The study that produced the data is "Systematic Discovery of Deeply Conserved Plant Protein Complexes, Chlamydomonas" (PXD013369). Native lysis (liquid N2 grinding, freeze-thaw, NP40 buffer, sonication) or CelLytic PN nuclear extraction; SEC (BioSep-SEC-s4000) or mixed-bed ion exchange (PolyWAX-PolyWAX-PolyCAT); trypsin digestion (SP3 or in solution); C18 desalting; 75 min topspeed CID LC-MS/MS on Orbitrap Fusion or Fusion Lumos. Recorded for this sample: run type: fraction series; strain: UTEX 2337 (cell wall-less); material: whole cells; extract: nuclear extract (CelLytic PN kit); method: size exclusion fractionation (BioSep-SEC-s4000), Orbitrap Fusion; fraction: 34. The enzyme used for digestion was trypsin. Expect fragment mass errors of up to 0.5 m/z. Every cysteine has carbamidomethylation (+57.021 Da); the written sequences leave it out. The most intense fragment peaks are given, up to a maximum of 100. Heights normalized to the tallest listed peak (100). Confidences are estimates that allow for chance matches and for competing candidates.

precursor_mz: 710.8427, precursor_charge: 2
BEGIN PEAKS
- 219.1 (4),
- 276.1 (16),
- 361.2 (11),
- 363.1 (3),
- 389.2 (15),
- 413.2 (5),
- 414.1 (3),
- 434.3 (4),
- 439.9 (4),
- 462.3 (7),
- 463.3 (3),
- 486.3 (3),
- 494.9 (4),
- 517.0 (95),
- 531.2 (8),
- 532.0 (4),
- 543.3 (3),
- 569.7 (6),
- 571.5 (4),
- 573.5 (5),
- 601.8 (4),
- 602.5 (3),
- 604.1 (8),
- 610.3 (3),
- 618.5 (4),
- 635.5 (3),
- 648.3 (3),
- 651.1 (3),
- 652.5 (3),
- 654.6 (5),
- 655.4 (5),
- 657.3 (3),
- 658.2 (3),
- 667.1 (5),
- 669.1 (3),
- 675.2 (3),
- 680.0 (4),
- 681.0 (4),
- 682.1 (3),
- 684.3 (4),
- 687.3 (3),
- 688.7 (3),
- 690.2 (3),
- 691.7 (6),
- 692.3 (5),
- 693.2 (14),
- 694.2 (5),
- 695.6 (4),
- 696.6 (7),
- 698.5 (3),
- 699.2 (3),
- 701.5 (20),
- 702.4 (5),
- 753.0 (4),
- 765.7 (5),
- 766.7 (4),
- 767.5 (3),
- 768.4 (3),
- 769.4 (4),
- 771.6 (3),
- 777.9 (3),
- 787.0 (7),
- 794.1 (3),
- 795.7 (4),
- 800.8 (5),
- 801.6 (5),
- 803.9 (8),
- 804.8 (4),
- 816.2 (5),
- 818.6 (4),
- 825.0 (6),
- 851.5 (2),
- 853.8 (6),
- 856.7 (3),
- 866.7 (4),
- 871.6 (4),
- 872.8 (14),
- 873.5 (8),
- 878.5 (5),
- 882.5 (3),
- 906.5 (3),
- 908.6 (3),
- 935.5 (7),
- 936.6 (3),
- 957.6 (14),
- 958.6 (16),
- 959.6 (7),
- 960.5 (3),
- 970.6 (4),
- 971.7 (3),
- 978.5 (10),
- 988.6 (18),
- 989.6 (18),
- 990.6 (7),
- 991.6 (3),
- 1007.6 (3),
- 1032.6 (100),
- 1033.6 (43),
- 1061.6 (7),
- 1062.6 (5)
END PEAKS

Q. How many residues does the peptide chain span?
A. Residue count: 13.

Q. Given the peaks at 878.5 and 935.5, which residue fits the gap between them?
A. Spacing 57.0 -> glycine (G), residue mass 57.0.

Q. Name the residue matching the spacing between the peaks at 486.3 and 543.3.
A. Delta = 57.0; match: glycine (G) (residue mass 57.0).

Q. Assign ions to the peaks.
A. y7 (878.5), y8 +G (935.5), y9 +P (1032.6), y9^2 (517.0), b2 +SM (219.1), b3 +G (276.1), b4 +L (389.2), b5 +P (486.3), b6 +G (543.3), b8 +PE (769.4), a4 (361.2), y8 iso1 (936.6), y9 iso1 (1033.6)

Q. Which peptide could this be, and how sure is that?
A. SMGLPGPETNVYR (99%)

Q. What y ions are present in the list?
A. y7, y8 and y9.